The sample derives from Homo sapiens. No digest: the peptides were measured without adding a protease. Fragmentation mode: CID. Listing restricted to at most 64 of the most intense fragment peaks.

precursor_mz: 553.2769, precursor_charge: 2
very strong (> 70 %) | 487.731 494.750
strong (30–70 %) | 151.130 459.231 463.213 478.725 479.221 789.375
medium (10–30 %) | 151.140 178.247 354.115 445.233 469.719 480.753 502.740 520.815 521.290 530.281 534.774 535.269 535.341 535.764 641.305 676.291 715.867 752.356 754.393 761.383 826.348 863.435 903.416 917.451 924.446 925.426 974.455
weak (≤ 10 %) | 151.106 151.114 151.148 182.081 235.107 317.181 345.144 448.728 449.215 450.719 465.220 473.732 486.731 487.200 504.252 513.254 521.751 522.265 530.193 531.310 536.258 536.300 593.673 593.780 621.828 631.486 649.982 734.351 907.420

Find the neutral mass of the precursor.
Taking the proton mass 1.00728 off the m/z and then multiplying by 2 gives 1104.539 Da.

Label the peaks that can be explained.
y(3) at 317.181, y(5) at 531.310, b(6) at 676.291, b(7) at 789.375, b(8) at 903.416, b(9) at 974.455, b(9)(2+) at 487.731, b(9)-18(2+) at 478.725, b(9)-17(2+) at 479.221, a(7) at 761.383

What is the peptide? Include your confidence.
SRDDTTLNAL, 98%